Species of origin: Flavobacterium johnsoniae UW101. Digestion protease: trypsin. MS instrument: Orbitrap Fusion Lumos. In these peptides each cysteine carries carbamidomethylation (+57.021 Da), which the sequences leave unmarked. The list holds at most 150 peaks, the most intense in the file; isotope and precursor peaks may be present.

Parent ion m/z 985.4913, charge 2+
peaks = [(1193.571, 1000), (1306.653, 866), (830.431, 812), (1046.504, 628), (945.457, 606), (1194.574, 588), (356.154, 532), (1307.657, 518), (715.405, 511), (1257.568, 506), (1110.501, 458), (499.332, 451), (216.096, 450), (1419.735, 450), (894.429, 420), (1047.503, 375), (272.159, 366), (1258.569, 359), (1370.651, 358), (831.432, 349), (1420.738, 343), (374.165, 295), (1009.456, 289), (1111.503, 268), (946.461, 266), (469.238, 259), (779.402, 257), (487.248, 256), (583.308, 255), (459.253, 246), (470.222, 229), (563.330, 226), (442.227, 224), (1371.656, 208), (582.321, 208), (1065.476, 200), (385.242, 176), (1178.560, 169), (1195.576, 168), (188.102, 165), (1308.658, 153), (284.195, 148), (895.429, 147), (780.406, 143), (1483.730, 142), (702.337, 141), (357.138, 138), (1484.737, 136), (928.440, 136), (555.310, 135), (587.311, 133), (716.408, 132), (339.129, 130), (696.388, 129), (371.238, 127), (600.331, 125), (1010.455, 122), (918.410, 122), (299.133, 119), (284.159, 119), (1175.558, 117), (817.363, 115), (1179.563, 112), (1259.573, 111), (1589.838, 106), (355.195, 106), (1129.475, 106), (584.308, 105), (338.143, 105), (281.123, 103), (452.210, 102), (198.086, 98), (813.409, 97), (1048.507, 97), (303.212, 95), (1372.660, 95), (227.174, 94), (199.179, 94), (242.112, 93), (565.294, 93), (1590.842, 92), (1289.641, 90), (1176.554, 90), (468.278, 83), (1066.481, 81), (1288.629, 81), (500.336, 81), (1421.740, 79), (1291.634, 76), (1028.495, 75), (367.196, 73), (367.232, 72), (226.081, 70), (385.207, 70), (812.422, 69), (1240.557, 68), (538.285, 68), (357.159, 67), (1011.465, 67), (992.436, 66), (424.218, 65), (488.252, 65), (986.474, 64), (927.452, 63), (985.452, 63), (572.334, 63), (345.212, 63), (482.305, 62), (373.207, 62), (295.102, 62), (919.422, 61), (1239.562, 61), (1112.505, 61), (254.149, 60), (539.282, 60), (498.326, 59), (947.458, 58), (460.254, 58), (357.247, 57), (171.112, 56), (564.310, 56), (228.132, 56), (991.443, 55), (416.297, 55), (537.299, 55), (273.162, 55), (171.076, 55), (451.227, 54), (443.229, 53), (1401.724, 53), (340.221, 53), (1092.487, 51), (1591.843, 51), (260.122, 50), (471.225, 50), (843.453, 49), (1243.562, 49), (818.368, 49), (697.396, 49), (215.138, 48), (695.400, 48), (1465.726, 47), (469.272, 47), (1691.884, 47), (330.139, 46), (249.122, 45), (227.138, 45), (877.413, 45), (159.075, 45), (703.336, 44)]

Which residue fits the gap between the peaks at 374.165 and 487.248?
Observed 113.083, residue mass 113.084, matched to leucine or isoleucine (L/I).

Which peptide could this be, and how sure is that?
  NTTGLLLFTN(+0.98)DTDM(+15.99)IRK [0.99]

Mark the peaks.
a_2: 188.102
b_2-18: 198.086
b_2: 216.096
int TTG-18: 242.112
int TGL-18: 254.149
int TTG: 260.122
int TGL: 272.159
int TGL+i: 273.162
int GLL: 284.195
b_3-18: 299.133
y_2: 303.212
b_4-18: 356.154
b_4-17: 357.138
b_4-18+i: 357.159
int TTGL: 373.207
b_4: 374.165
int TGLL: 385.242
y_3: 416.297
a_5: 459.253
a_5+i: 460.254
b_5-18: 469.238
b_5-17: 470.222
b_5-17+i: 471.225
b_5: 487.248
b_5+i: 488.252
y_4-64: 499.332
y_4-64+i: 500.336
y_4: 563.330
a_6: 572.334
b_6-18: 582.321
b_6-17: 583.308
b_6-17+i: 584.308
b_6: 600.331
b_7-18: 695.400
b_7-17: 696.388
b_7-17+i: 697.396
y_6-64: 715.405
y_6-64+i: 716.408
y_6: 779.402
y_6+i: 780.406
y_7-64: 830.431
y_7-64+i: 831.432
b_8-17: 843.453
y_7: 894.429
y_7+i: 895.429
y_8-64: 945.457
y_8-64+i: 946.461
y_8-64+2i: 947.458
y_8-18: 991.443
y_8-17: 992.436
y_8: 1009.456
y_8+i: 1010.455
y_8+2i: 1011.465
y_9-64: 1046.504
y_9-64+i: 1047.503
y_9-64+2i: 1048.507
y_9-18: 1092.487
y_9: 1110.501
y_9+i: 1111.503
y_9+2i: 1112.505
y_10-64: 1193.571
y_10-64+i: 1194.574
y_10-64+2i: 1195.576
y_10-18: 1239.562
y_10-18+i: 1240.557
y_10: 1257.568
y_10+i: 1258.569
y_10+2i: 1259.573
y_11-64: 1306.653
y_11-64+i: 1307.657
y_11-64+2i: 1308.658
y_11: 1370.651
y_11+i: 1371.656
y_11+2i: 1372.660
y_12-64: 1419.735
y_12-64+i: 1420.738
y_12-64+2i: 1421.740
y_12-18: 1465.726
y_12: 1483.730
y_12+i: 1484.737
y_14-64: 1589.838
y_14-64+i: 1590.842
y_14-64+2i: 1591.843

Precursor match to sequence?
Using the theoretical m/z of 985.4986, one obtains an error of -7.4 ppm.

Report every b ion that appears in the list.
b2, b4, b5 and b6.

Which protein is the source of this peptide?
Ribosomal large subunit pseudouridine synthase B (Fjoh_1384, A5FK52), residues 173 to 189.

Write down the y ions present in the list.
y2, y3, y4, y6, y7, y8, y9, y10, y11 and y12.